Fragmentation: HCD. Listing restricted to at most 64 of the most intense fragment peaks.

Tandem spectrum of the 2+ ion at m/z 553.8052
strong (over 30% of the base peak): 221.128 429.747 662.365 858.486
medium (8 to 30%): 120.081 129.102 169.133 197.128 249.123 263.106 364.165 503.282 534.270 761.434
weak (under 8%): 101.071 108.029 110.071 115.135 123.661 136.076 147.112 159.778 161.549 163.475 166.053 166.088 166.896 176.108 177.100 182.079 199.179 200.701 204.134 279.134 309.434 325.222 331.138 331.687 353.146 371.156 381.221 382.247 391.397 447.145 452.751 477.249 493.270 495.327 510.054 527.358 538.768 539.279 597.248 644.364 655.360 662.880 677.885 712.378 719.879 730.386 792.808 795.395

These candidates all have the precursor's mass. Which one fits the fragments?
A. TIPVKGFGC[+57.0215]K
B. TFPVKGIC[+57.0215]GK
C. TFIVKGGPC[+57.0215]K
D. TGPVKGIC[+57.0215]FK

B: TFPVKGIC[+57.0215]GK. Matched b and y fragment ions: 3 for A, 13 for B, 5 for C and 2 for D.

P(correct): 0.99
Ion assignments:
120.081 immonium F
129.102 y1-H2O
147.112 y1
169.133 int. PV-CO
197.128 int. PV
204.134 y2
221.128 a2
249.123 b2
325.222 int. PVK
331.687 y6++
364.165 y3
381.221 y7++
382.247 int. PVKG
429.747 y8++
477.249 y4
495.327 int. PVKGI
503.282 y9++
534.270 y5
655.360 int. PVKGIC[+57.0215]
662.365 y6
761.434 y7
858.486 y8